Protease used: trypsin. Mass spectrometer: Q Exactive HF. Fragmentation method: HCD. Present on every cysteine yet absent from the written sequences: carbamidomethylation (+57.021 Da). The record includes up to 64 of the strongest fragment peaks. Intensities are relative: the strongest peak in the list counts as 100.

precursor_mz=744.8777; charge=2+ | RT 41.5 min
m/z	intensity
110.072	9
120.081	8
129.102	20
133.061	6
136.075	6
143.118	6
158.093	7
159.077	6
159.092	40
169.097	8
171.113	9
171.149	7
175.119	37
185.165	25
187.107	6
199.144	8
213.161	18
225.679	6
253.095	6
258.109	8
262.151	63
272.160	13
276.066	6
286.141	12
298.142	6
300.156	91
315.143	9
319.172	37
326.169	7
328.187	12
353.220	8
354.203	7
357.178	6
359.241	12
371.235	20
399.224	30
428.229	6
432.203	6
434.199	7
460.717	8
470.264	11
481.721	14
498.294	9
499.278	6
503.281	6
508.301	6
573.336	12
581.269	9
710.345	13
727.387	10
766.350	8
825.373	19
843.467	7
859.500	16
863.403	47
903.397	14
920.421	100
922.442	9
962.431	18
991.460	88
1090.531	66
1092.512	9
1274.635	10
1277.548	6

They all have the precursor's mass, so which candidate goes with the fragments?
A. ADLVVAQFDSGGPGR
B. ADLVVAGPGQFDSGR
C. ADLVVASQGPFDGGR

B, i.e. ADLVVAGPGQFDSGR.

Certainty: 99%
Peak assignments: 120.081 imm F, 143.118 internal-VA-CO, 158.093 y1-NH3, 159.077 a2, 171.113 internal-VA, 171.149 internal-VV-CO, 175.119 y1, 185.165 internal-LV-CO, 199.144 internal-VV, 213.161 internal-LV, 272.160 a3, 300.156 b3, 319.172 y3, 328.187 internal-DLV, 399.224 b4, 432.203 y8++, 434.199 y4, 460.717 y9++, 498.294 b5, 581.269 y5, 766.350 y7, 863.403 y8, 903.397 y9-NH3, 920.421 y9, 991.460 y10, 1090.531 y11